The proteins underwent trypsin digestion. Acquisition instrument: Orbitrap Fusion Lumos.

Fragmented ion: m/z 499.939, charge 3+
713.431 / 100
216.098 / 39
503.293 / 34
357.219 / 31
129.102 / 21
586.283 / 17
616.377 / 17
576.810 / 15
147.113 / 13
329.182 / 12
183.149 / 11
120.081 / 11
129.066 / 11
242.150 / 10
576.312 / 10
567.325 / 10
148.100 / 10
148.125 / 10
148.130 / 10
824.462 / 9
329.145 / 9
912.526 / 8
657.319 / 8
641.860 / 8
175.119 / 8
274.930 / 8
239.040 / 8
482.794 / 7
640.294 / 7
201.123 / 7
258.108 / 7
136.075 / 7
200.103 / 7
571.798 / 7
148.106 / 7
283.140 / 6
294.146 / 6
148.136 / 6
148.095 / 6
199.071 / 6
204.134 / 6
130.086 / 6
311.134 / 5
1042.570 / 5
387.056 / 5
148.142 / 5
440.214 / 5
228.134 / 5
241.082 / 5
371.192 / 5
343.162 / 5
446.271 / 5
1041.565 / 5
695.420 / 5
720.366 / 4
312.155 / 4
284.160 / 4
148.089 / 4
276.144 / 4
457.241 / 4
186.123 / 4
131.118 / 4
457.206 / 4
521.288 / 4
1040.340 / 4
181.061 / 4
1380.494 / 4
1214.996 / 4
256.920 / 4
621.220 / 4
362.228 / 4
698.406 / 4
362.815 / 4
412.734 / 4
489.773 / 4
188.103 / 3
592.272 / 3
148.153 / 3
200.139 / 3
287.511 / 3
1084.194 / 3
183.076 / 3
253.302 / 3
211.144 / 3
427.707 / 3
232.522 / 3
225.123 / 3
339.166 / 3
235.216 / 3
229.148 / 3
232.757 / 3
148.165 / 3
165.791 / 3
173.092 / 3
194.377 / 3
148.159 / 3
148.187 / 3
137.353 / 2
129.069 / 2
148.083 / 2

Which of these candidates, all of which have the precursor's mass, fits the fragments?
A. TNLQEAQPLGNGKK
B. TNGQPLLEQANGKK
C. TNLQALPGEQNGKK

TNLQEAQPLGNGKK, candidate A. Matching b and y ions: 15 for A, 4 for B and 8 for C.

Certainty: 0.98
Fragment matches: 147.113 is y1 +K, 446.271 is y4 +NGK, 503.293 is y5 +G, 616.377 is y6 +L, 713.431 is y7 +P, 357.219 is y7^2, 912.526 is y9 +AQ, 1041.565 is y10 +E, 521.288 is y10^2, 641.860 is y12^2 +LQ, 216.098 is b2 +TN, 329.182 is b3 +L, 457.241 is b4 +Q, 586.283 is b5 +E, 657.319 is b6 +A, 129.102 is y1-H2O, 130.086 is y1-NH3, 824.462 is y8-NH3, 412.734 is y8-NH3^2, 576.312 is y11-H2O^2, 576.810 is y11-NH3^2, 199.071 is b2-NH3, 312.155 is b3-NH3, 440.214 is b4-NH3, 640.294 is b6-NH3, 188.103 is a2, 183.149 is int(PL-CO), 186.123 is int(GK), 200.103 is int(AQ), 200.139 is int(NL-CO), 211.144 is int(PL), 228.134 is int(NL), 242.150 is int(LQ), 258.108 is int(QE), 311.134 is int(QEA-H2O), 329.145 is int(QEA), 371.192 is int(LQE), 457.206 is int(QEAQ), 567.325 is int(PLGNGK), 1042.570 is y10+i